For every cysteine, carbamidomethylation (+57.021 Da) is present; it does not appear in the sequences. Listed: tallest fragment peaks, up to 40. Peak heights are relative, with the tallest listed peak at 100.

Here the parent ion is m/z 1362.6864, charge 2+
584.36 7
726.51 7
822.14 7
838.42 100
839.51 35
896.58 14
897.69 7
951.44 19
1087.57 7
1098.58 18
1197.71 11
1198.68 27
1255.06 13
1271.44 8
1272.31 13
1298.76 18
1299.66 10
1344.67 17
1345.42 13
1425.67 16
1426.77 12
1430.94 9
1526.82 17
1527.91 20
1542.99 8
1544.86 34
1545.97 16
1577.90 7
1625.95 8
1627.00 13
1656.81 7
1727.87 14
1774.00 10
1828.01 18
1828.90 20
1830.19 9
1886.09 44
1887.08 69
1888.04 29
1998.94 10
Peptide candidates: no reliable match

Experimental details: The sample was taken from Cutibacterium granulosum DSM 20700. Cleavage enzyme: trypsin. The instrument in this experiment was Orbitrap Fusion Lumos; ions were fragmented by CID. Low-resolution MS/MS; allow 0.5 m/z on fragment masses.